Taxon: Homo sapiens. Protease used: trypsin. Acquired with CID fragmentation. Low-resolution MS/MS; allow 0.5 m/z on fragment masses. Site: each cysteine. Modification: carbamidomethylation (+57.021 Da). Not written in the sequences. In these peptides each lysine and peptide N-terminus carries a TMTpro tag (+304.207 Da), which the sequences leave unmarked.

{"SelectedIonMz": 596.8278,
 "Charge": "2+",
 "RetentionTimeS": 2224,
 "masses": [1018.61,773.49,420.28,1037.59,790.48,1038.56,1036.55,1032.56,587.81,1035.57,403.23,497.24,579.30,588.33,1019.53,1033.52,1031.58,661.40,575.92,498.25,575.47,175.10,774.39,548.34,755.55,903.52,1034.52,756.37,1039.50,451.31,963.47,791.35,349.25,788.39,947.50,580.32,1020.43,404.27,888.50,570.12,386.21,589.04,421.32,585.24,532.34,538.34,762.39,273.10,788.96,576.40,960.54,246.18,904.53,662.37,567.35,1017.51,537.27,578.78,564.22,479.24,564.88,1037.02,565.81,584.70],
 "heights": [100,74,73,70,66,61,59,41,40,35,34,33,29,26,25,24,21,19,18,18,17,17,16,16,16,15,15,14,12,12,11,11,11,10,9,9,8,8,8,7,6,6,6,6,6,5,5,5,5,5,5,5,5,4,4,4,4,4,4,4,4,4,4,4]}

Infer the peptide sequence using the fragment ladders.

Precursor: m/z 596.8278; charge: 2+; neutral mass: 1191.641 Da.

y ions read from the C-terminal end; the starting point is water plus a proton (19.018):
y1 175.10: +156.08 = R
y3 403.23: +228.13 = perhaps D + L/I, or E + V, or M + P, or N + N (order unknown)
y4 532.34: +129.11 = E
y6 773.49: +241.15 = perhaps L/I + Q (order unknown)
Mass difference, last y ion to MH+: 419.16 = D with the terminal +304.21

Beginning at a proton (1.007), read the b ions from the N-terminus:
b1 420.28: +419.27 = D with the terminal +304.21
b2 548.34: +128.06 = Q
b3 661.40: +113.06 = L/I
b4 790.48: +129.08 = E
b5 903.52: +113.04 = L/I
b6 1018.61: +115.09 = D
Remainder from the last b ion to MH+ minus water: 156.03 = R

DQLELDR, calculated mass 1191.642 Da, is the peptide that was matched. Note that the steps do not separate L from I.

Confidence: near certain, 98%
Peak annotations: 175.10 is y1; 273.10 is y2-NH3; 386.21 is y3-NH3; 403.23 is y3; 404.27 is y3 iso1; 420.28 is b1; 421.32 is b1 iso1; 532.34 is y4; 548.34 is b2; 587.81 is precursor-H2O 2+; 661.40 is b3; 662.37 is b3 iso1; 762.39 is a4; 773.49 is y6; 774.39 is y6 iso1; 790.48 is b4; 791.35 is b4 iso1; 903.52 is b5; 904.53 is b5 iso1; 1018.61 is b6; 1019.53 is b6 iso1